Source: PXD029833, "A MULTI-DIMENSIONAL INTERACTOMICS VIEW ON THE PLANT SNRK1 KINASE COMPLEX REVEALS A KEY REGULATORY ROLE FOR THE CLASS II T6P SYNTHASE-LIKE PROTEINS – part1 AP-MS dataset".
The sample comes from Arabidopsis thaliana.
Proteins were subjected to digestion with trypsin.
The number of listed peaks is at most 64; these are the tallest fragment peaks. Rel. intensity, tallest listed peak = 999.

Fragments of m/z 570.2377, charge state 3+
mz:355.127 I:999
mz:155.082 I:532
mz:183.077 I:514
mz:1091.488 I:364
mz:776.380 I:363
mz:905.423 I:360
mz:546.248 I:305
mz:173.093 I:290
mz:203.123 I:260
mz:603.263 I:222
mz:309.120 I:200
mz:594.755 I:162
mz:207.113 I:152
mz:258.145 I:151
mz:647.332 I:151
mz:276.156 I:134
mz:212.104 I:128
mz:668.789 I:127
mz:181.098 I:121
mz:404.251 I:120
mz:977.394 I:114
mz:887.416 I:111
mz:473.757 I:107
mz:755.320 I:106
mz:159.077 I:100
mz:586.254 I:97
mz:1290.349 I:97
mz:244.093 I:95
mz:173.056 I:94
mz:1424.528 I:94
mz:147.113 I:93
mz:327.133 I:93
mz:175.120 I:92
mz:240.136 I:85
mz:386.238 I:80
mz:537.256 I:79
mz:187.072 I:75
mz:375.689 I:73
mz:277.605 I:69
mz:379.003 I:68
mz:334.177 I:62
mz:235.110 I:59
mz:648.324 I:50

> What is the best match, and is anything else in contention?
EAGDMNGEEENEKEK
Confidence: secure, 99%

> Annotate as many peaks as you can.
147.113 [y1] | 276.156 [y2] | 404.251 [y3] | 647.332 [y5] | 776.380 [y6] | 905.423 [y7] | 1091.488 [y9] | 546.248 [y9²⁺] | 603.263 [y10²⁺] | 668.789 [y11²⁺] | 258.145 [y2-H2O] | 386.238 [y3-H2O] | 887.416 [y7-H2O] | 594.755 [y10-NH3²⁺] | 183.077 [b2-H2O] | 355.127 [b4-H2O] | 173.093 [a2] | 159.077 [internal GE-CO] | 173.056 [internal GD] | 187.072 [internal GE] | 244.093 [internal EN]

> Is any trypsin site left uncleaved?
After K13; 1 in total.